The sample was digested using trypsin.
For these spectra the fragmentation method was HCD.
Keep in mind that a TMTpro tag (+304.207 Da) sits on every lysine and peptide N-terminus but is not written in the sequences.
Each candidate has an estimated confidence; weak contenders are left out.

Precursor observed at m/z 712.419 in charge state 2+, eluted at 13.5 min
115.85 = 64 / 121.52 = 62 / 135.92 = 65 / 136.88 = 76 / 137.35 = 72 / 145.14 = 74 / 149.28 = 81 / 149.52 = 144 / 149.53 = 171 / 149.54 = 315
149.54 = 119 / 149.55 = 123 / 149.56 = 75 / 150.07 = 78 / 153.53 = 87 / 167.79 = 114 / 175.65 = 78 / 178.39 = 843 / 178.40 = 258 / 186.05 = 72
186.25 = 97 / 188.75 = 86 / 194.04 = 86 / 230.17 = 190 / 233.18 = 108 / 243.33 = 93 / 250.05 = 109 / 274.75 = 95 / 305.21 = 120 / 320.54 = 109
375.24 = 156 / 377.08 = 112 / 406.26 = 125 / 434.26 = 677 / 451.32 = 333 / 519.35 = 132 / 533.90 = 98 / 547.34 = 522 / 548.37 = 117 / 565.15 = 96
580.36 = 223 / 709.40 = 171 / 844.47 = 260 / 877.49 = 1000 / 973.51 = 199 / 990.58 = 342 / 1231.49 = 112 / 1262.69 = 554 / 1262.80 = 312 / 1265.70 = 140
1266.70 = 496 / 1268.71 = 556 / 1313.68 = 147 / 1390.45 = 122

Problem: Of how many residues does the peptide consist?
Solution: Number of residues: 7.

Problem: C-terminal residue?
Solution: K (lysine).

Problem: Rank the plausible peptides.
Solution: ELPAEEK (strong, 95%)

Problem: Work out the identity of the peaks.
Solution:
ion	m/z
y5	877.49
b1	434.26
b2	547.34
y6	990.58
y1	451.32
b5	844.47
y2	580.36
b6	973.51
y3	709.40
a2	519.35
a1	406.26
tag ion	305.21

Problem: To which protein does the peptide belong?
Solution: Ceramide very long chain fatty acid hydroxylase SCS7 (SCS7, Q03529), residues 125 to 131.

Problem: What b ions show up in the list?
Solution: b1, b2, b5 and b6.